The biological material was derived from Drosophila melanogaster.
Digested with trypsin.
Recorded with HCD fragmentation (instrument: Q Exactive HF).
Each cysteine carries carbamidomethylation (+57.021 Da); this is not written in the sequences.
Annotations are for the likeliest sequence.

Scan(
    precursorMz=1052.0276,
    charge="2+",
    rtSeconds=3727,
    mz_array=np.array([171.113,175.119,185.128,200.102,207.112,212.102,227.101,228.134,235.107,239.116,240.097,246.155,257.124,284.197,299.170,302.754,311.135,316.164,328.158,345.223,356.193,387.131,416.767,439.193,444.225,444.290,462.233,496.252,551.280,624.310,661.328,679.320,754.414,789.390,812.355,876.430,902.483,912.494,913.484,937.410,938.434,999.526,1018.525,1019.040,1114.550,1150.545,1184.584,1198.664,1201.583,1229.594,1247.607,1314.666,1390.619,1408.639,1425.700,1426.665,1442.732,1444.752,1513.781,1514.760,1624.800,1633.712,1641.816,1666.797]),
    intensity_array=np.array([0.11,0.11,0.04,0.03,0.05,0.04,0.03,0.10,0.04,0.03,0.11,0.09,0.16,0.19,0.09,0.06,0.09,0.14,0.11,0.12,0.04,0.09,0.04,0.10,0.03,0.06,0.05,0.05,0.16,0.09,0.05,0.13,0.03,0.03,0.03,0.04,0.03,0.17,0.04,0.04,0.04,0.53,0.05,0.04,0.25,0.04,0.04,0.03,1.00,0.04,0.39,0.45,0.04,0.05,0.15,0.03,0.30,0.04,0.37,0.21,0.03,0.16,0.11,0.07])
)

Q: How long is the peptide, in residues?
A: Peptide length = 19 residues.

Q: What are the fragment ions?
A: VA internal (171.11) | y1 (175.12) | QA internal (200.10) | a2 (207.11) | VQ internal (228.13) | b2 (235.11) | y2 (246.16) | QQ internal (257.12) | b3-H2O (316.16) | QQA internal (328.16) | y3 (345.22) | VQQ internal (356.19) | b4-H2O (444.23) | y4 (444.29) | b4 (462.23) | b6 (661.33) | y6 (754.41) | b7 (789.39) | y16-H2O^2+ (876.43) | b8 (902.48) | y8 (912.49) | y9 (999.53) | y10 (1114.55) | y11 (1201.58) | y12 (1314.67) | y13-NH3 (1425.70) | y13 (1442.73) | y14 (1513.78) | y15-NH3 (1624.80) | y15 (1641.82)

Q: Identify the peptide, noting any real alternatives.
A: FSVQQAQISDSGTYFVVAR (confidence 99%)

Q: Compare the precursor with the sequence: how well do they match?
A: The error is -1.2 ppm, given a calculated m/z of 1052.0289.